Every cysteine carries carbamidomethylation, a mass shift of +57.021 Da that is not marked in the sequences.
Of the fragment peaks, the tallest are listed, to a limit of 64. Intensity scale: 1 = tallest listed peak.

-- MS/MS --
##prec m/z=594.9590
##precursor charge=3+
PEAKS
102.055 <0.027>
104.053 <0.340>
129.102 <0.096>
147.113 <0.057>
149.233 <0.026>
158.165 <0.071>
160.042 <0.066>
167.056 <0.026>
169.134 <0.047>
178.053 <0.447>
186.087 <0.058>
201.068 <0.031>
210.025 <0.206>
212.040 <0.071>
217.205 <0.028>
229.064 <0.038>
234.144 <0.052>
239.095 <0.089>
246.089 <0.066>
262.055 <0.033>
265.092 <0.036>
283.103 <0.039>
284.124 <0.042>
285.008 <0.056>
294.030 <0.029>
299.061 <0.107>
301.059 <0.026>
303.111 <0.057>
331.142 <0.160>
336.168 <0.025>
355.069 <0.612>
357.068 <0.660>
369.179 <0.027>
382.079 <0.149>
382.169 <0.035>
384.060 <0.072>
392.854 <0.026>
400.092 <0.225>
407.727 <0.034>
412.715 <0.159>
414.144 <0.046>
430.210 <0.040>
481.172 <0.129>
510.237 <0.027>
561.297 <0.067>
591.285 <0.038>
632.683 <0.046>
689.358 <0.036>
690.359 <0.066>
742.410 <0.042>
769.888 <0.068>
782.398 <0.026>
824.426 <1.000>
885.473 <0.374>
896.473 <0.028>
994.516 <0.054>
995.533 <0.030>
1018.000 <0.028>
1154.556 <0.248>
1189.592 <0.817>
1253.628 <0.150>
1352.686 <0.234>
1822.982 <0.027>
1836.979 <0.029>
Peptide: MNGQVVCAVPHNLESK [0.99]
Modifications: only the fixed ones; Matched intensity: 35%; Source protein: Cold shock domain-containing protein E1 (CSDE1, O75534); Residues: 100-115; Measured neutral mass: 1781.855 Da; Order not fixed by the main ion series: M1-N2, A8-V9, P10-E14
Peak assignments: 102.055 = immonium E | 104.053 = immonium M | 129.102 = y1-18 | 147.113 = y1 | 229.064 = b2-17 | 234.144 = y2 | 246.089 = b2 | 303.111 = b3 | 331.142 = internal VCA | 412.715 = y7(2+) | 414.144 = b4-17 | 430.210 = internal VVCA | 591.285 = internal PHNLE | 824.426 = y7 | 994.516 = y9 | 1154.556 = y10 | 1253.628 = y11 | 1352.686 = y12

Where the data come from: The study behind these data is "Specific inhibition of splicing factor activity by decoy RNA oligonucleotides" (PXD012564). Material from Homo sapiens was analysed. Conditions of this sample: strain: HEK293; material: nuclear extract; extract: biotinylated RNA oligonucleotide pull-down. Cleavage enzyme: trypsin. Tandem mass spectra were obtained on Q Exactive. Where isotope peaks gave a fragment's charge, it was converted to its singly charged m/z.